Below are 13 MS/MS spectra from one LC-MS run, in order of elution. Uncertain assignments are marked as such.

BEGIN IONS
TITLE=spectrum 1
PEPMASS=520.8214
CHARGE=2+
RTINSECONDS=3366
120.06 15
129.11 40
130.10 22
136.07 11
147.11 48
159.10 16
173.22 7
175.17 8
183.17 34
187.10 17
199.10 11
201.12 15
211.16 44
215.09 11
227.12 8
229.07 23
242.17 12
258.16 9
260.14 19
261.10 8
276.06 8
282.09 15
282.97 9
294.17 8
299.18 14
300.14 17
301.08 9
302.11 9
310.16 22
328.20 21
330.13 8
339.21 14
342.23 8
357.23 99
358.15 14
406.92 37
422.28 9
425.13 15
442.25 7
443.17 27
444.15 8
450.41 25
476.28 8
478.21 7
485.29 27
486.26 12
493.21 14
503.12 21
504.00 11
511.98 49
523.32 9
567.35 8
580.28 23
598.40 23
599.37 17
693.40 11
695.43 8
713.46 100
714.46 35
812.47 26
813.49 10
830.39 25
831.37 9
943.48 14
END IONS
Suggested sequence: (fo)-LSVDLKPLK
Probability: 90%
Also possible: nothing close
Monoisotopic mass: 1039.6277 Da
Mass error: +0.5 ppm
Measured neutral mass: 1039.628 Da
Fragment annotation:
129.11	y1-H2O
147.11	y1
201.12	a2
211.16	b2-H2O
229.07	b2
242.17	y2-H2O
260.14	y2
300.14	a3
310.16	b3-H2O
328.20	b3
339.21	y3-H2O
357.23	y3
358.15	y3 isotope
406.92	y7++
425.13	b4-H2O
443.17	b4
444.15	b4 isotope
450.41	y8++
485.29	y4
511.98	precursor-H2O++
598.40	y5
695.43	y6-H2O
713.46	y6
714.46	y6 isotope
812.47	y7
813.49	y7 isotope

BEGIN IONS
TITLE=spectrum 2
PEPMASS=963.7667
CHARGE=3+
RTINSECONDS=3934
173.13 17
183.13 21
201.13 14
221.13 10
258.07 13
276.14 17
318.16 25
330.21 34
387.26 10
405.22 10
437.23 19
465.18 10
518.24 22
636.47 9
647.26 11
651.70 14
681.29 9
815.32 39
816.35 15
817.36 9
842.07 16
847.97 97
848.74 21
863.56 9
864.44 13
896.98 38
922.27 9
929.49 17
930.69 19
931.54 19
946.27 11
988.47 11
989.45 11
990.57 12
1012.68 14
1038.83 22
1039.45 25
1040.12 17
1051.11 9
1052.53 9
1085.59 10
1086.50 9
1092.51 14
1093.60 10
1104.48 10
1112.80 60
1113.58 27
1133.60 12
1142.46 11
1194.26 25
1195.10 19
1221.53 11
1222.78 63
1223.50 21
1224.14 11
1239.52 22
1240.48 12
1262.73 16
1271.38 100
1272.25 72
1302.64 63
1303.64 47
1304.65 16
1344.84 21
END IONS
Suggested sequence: not identified
Measured neutral mass: 2888.278 Da

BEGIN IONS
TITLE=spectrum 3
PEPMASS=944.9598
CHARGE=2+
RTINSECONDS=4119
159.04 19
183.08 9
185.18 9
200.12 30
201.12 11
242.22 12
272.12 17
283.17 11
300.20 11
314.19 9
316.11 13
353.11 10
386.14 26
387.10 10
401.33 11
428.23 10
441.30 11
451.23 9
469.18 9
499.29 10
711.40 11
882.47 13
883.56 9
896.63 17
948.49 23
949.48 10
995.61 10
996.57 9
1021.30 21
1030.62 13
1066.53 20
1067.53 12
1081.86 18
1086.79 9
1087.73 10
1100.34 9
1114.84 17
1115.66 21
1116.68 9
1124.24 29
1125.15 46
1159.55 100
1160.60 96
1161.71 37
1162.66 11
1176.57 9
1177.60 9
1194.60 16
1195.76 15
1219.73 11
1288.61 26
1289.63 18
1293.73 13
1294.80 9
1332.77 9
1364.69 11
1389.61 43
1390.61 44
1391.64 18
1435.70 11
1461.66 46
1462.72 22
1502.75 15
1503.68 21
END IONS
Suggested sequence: AQWLTEPN(deam)PSAEELFR
Probability: 60%
Also possible: AQWLTEPNPSAEELFR as its M+1 isotope - 20%
Measured neutral mass: 1887.905 Da
Fragment annotation under the best match:
159.04	immonium W
183.08	b2-NH3
200.12	b2
386.14	b3
499.29	b4
711.40	b6-H2O
948.49	y8
949.48	y8 isotope
1160.60	y10
1161.71	y10 isotope
1289.63	y11
1390.61	y12
1391.64	y12 isotope
1503.68	y13

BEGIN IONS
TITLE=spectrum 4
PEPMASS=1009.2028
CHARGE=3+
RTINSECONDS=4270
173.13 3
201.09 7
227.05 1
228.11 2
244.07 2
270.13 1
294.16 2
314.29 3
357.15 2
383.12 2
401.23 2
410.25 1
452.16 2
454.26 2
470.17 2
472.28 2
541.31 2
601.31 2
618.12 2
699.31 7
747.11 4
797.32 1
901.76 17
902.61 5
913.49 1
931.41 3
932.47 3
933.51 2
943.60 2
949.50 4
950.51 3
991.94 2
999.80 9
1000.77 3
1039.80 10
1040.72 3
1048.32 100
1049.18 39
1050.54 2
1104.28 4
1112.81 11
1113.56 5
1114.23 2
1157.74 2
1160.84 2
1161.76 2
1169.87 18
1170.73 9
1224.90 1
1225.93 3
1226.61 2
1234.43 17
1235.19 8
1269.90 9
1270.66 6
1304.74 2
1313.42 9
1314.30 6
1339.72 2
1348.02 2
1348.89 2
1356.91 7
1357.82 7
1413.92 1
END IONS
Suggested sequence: SLLSSAENEPPVPLVSNWRPPQPINNR(me)
Probability: 60%
Also possible: SLLSSAENEPPVPLVSNWR(me)PPQPINNR - 15%
Measured neutral mass: 3024.587 Da
Fragment annotation under the best match:
173.13	a2
201.09	b2
699.31	y18+++
747.11	y12++
901.76	y15++
931.41	b9
949.50	y8
950.51	y8 isotope
999.80	y17++
1048.32	y18++
1112.81	y19++
1169.87	y20++
1234.43	y21++
1269.90	y22++
1313.42	y23++
1356.91	y24++

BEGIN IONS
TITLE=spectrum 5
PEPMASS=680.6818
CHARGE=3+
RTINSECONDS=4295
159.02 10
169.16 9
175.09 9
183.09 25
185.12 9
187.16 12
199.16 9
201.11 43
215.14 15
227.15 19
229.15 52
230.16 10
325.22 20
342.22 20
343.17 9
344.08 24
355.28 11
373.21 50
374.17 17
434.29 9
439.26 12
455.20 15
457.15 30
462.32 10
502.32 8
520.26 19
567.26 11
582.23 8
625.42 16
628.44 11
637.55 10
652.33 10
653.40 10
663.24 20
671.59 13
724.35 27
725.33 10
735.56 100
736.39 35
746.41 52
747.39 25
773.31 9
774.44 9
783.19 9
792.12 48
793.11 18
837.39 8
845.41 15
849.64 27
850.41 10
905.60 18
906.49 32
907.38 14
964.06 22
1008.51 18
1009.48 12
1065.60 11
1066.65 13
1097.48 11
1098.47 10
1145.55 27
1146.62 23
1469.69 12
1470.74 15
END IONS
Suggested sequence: LDLDIPVQ(deam)HYVPEFPEK
Probability: 85%
Also possible: nothing close
Monoisotopic mass: 2039.0252 Da
Mass error: -0.8 ppm
Measured neutral mass: 2039.024 Da
Fragment annotation:
187.16	y3++
201.11	a2
229.15	b2
342.22	b3
355.28	y3-H2O
373.21	y3
374.17	y3 isotope
439.26	b4-H2O or b8-H2O++
457.15	b4
502.32	y4-H2O
520.26	y4
567.26	y14+++
735.56	y12++
746.41	y6
747.39	y6 isotope
792.12	y13++
845.41	y7
906.49	y15++
964.06	y16++
1008.51	y8
1009.48	y8 isotope
1145.55	y9
1146.62	y9 isotope
1470.74	y12

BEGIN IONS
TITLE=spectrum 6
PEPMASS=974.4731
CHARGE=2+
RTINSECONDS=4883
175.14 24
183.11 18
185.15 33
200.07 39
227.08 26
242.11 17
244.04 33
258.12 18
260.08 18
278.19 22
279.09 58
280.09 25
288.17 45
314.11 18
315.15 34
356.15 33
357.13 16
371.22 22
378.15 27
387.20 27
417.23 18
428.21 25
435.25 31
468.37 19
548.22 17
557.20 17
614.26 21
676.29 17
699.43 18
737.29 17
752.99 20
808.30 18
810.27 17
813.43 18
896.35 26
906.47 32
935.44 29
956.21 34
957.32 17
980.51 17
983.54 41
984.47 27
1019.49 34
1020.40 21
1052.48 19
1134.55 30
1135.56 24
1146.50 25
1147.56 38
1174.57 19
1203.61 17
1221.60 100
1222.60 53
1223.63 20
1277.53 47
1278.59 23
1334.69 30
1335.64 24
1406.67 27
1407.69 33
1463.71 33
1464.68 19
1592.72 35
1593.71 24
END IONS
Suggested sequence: IAQ(deam)DLEMYGINYFEIK
Probability: 65%
Also possible: NLQEEISDLTEQLGSSGK - 5%; IAQDLEMYGINYFEIK as its M+1 isotope - 5%; IAQDLEMYGIN(deam)YFEIK - 5%
Measured neutral mass: 1946.932 Da
Fragment annotation under the best match:
185.15	b2
242.11	y2-H2O
260.08	y2
314.11	b3
371.22	y3-H2O
699.43	y5
813.43	y6
983.54	y8
984.47	y8 isotope
1146.50	y9
1277.53	y10
1278.59	y10 isotope
1406.67	y11

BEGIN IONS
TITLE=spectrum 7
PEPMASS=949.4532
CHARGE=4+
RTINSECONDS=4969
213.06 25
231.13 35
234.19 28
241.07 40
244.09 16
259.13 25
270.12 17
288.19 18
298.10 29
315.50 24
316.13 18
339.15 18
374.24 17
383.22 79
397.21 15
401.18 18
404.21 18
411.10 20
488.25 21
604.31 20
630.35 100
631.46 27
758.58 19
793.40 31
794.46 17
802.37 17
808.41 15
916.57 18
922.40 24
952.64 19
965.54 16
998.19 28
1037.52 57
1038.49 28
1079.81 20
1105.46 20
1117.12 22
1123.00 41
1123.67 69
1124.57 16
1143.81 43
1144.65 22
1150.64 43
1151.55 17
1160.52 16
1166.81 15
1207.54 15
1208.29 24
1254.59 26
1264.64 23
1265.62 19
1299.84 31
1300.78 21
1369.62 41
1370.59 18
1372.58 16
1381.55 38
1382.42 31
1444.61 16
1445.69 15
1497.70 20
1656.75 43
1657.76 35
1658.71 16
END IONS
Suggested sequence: EEGIENFDVYAIKPGHPLQ(deam)PDFFLDEYPEAVSK
Probability: 45%
Also possible: EEGIENFDVYAIKPGHPLQPDFFLDEYPEAVSK as its M+1 isotope - 35%
Measured neutral mass: 3793.784 Da
Fragment annotation under the best match:
231.13	a2
234.19	y2
241.07	b2-H2O
259.13	b2
288.19	a3
298.10	b3-H2O
316.13	b3
397.21	y7++
404.21	y4
630.35	y6
631.46	y6 isotope
793.40	y7
794.46	y7 isotope
802.37	b7-NH3
922.40	y8
1037.52	y9
1038.49	y9 isotope
1123.00	y29+++
1143.81	y20++
1150.64	y10
1151.55	y10 isotope
1208.29	y21++
1264.64	y22++
1299.84	y23++
1381.55	y24++
1444.61	y12
1445.69	y12 isotope
1656.75	y14
1657.76	y14 isotope

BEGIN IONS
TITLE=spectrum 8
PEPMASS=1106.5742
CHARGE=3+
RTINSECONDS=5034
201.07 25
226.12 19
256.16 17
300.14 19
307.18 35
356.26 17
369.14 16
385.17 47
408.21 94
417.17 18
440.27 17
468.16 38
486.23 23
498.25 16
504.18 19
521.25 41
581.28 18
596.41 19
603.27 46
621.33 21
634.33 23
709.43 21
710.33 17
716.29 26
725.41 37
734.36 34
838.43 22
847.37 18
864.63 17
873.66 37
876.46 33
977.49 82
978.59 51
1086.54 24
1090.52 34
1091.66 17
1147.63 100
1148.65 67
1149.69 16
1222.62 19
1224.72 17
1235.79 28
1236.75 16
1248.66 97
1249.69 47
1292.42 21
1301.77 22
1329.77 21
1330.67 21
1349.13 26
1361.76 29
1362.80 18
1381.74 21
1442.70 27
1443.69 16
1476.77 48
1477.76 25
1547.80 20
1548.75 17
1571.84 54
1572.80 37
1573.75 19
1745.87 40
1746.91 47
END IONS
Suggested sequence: EAFSSVIIKEPQIEPTADLTGITNQLITC(cam)K as its M+1 isotope
Probability: 60%
Also possible: EAFSSVIIKEPQ(deam)IEPTADLTGITNQLITC(cam)K - 25%
Measured neutral mass: 3316.701 Da (M+1 peak)
Fragment annotation under the best match:
201.07	b2
307.18	y2
408.21	y3
417.17	b4-H2O
504.18	b5-H2O or y4-NH3
521.25	y4
603.27	b6-H2O
621.33	b6
634.33	y5
716.29	b7-H2O
734.36	b7
847.37	b8
864.63	y16-H2O++
873.66	y16++
876.46	y7
977.49	y8
1086.54	b10-H2O
1090.52	y9
1091.66	y9 isotope
1147.63	y10
1148.65	y10 isotope
1235.79	y22++
1248.66	y11
1249.69	y11 isotope
1292.42	y23++
1329.77	b12
1330.67	b12 isotope
1349.13	y24++
1361.76	y12
1362.80	y12 isotope
1442.70	b13
1443.69	b13 isotope
1476.77	y13
1477.76	y13 isotope
1547.80	y14
1548.75	y14 isotope
1571.84	b14
1572.80	b14 isotope
1745.87	y16
1746.91	y16 isotope

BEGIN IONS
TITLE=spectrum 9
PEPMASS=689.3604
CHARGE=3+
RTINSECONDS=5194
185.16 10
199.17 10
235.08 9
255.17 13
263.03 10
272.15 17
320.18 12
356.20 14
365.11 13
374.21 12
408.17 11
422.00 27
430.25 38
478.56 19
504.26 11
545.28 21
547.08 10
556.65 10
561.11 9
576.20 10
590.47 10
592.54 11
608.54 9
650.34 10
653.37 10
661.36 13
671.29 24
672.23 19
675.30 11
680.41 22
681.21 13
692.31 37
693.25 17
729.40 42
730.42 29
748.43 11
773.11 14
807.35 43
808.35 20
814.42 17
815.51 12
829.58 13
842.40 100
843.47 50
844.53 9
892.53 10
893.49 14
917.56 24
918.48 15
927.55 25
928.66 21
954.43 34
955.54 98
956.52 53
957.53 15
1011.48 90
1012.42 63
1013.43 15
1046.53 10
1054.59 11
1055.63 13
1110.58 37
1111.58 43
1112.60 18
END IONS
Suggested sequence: RPFGISALIVGFDFDGTPR as its M+1 isotope
Probability: 30%
Also possible: nothing close
Measured neutral mass: 2065.059 Da (M+1 peak)
Fragment annotation:
255.17	y2-NH3
272.15	y2
422.00	b8++
430.25	y4
478.56	b9++
545.28	y5
556.65	b11++
675.30	y6-NH3
692.31	y6
693.25	y6 isotope
729.40	b7
807.35	y7
808.35	y7 isotope
842.40	b8
843.47	b8 isotope
954.43	y8
1011.48	y9
1012.42	y9 isotope
1054.59	b10
1110.58	y10
1111.58	b11
1112.60	b11 isotope

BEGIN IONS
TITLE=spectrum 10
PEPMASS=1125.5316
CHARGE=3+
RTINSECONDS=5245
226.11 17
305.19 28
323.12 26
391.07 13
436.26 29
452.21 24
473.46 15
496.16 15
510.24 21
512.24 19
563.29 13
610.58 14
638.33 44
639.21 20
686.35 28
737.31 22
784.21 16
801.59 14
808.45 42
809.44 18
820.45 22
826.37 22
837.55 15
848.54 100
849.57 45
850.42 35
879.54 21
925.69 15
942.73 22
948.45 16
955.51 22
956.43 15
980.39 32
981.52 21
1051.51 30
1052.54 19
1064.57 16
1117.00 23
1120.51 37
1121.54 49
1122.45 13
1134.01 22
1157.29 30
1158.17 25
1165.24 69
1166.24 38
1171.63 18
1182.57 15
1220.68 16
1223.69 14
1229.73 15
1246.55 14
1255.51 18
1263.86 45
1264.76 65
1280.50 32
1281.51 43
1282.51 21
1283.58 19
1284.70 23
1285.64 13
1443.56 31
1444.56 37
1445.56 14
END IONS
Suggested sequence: KPQNGIPLPPQIFNEEQYC(cam)GDFDSFFSAK as its M+1 isotope
Probability: 50%
Also possible: KPQNGIPLPPQ(deam)IFNEEQYC(cam)GDFDSFFSAK - 15%; KPQN(deam)GIPLPPQIFNEEQYC(cam)GDFDSFFSAK - 15%
Measured neutral mass: 3373.573 Da (M+1 peak)
Fragment annotation under the best match:
226.11	b2
305.19	y3
452.21	y4
473.46	b9++
638.33	b6
639.21	b6 isotope
686.35	y6
820.45	a8
837.55	b15++
848.54	b8
849.57	b8 isotope
948.45	y8
1120.51	y10
1263.86	y21++
1280.50	y11
1443.56	y12

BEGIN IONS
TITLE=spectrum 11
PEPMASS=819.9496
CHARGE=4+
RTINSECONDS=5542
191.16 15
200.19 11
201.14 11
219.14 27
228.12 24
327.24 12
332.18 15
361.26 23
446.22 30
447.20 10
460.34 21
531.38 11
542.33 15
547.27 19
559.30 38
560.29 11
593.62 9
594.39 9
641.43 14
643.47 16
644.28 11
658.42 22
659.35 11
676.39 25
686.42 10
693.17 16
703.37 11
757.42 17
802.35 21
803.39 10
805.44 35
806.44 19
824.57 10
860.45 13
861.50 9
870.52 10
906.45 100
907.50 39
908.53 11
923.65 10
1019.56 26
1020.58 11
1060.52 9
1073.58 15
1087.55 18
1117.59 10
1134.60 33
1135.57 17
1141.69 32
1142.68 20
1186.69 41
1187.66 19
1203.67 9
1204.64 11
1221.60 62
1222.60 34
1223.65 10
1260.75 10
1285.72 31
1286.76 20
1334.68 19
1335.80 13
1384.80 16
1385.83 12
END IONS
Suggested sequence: AFINIVVLDRPGPPTGPVVISDITEESVTLK
Probability: 90%
Also possible: nothing close
Monoisotopic mass: 3275.8017 Da
Mass error: -9.9 ppm
Measured neutral mass: 3275.769 Da
Fragment annotation:
191.16	a2
219.14	b2
332.18	b3
361.26	y3
446.22	b4
447.20	b4 isotope
460.34	y4
531.38	a5
542.33	b5-NH3
547.27	y5
559.30	b5
560.29	b5 isotope
641.43	b6-NH3
658.42	b6
676.39	y6
757.42	b7
805.44	y7
806.44	y7 isotope
824.57	b16++
870.52	b8
906.45	y8
907.50	y8 isotope
1019.56	y9
1020.58	y9 isotope
1117.59	y10-NH3
1134.60	y10
1135.57	y10 isotope
1141.69	b10
1142.68	b10 isotope
1204.64	y11-NH3 or y23++
1221.60	y11
1222.60	y11 isotope
1260.75	y24++
1334.68	y12
1335.80	y12 isotope

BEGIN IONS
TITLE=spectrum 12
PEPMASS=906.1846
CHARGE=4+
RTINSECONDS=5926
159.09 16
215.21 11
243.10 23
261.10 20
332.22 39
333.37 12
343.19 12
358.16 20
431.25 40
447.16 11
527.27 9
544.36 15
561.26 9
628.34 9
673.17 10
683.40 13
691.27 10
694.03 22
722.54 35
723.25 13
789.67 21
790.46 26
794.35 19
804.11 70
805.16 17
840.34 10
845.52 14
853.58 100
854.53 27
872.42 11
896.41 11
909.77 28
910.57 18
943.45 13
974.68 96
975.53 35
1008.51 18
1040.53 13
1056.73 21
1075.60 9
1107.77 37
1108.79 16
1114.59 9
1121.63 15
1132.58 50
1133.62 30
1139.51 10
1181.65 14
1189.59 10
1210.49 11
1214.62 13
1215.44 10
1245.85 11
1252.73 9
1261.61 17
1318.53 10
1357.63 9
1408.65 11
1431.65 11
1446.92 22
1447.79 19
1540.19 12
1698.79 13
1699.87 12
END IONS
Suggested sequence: WRPPDHIGAAGLDGYVLEYCFEGTEDWIVANK
Probability: 99%
Also possible: nothing close
Monoisotopic mass: 3620.7035 Da
Mass error: +1.6 ppm
Measured neutral mass: 3620.709 Da
Fragment annotation:
159.09	immonium W
243.10	y2-H2O
261.10	y2
332.22	y3
343.19	b2
431.25	y4
527.27	y5-NH3
544.36	y5
694.03	b13++
722.54	b14++
804.11	b15++
845.52	y7
853.58	b16++
974.68	b18++ or y8
1008.51	y17++
1075.60	y9
1107.77	b20++
1114.59	y10-H2O
1132.58	y10
1133.62	y10 isotope
1245.85	b22++
1261.61	y11
1408.65	y12
1446.92	b26++
1540.19	b27++

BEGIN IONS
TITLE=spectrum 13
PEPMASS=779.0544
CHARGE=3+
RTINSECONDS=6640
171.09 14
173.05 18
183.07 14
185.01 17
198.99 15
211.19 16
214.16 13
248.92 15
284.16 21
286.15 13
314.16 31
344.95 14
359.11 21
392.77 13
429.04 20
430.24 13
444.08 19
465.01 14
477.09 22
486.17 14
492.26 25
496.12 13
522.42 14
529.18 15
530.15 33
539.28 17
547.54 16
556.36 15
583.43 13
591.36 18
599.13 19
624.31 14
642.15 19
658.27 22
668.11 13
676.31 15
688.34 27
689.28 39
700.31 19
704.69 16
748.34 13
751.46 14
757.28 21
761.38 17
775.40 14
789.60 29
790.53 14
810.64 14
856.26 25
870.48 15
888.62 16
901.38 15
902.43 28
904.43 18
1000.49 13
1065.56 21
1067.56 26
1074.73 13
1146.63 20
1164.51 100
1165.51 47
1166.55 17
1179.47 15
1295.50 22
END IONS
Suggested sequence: unidentified
Measured neutral mass: 2334.141 Da

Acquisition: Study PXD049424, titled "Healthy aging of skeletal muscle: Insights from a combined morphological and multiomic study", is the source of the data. Origin (species): Homo sapiens. Cleaved with trypsin. The mass spectrometer used was Orbitrap Fusion Lumos, with HCD as the fragmentation method. The fragment scans are low resolution (about ±0.5 m/z).